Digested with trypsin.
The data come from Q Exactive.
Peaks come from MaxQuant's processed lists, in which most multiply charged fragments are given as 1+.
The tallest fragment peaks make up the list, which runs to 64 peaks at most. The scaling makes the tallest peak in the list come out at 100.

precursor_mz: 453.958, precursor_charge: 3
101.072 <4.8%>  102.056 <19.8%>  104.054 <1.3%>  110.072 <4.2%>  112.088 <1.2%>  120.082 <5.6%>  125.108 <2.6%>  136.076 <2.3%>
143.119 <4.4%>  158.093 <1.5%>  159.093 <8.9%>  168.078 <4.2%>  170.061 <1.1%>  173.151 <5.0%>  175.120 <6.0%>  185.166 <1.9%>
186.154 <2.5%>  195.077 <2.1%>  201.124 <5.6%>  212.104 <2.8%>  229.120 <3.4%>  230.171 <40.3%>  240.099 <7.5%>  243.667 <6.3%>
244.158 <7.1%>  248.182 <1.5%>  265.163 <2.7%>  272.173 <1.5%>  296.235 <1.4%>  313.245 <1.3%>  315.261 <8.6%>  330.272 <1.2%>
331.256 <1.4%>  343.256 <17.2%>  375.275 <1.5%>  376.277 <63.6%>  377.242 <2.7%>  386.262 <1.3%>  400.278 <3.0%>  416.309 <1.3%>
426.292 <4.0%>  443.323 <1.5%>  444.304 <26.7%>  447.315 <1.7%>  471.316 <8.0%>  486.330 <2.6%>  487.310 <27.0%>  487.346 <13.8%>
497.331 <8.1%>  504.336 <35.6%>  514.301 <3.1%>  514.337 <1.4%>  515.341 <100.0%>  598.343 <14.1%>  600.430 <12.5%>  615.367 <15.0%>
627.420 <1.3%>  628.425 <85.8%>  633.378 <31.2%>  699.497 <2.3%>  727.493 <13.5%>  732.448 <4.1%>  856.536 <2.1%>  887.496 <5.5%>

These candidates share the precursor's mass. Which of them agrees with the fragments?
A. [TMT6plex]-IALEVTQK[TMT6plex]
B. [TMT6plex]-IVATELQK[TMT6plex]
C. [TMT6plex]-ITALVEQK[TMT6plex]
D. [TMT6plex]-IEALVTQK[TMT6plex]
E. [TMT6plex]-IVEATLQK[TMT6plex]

C, namely [TMT6plex]-ITALVEQK[TMT6plex].

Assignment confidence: 0.99
Labelled peaks: 101.07 -> Imm-Q, 102.06 -> Imm-E, 201.12 -> internal VE-28, 229.12 -> internal VE, 230.17 -> cleaved tag, 244.16 -> y2-17^2, 315.26 -> a1, 343.26 -> b1, 376.28 -> y1, 416.31 -> a2, 426.29 -> b2-18, 444.30 -> b2, 487.31 -> y2-17, 487.35 -> a3, 497.33 -> b3-18, 504.34 -> y2, 515.34 -> b3, 600.43 -> a4, 615.37 -> y3-18, 628.43 -> b4, 633.38 -> y3, 699.50 -> a5, 727.49 -> b5, 732.45 -> y4, 856.54 -> b6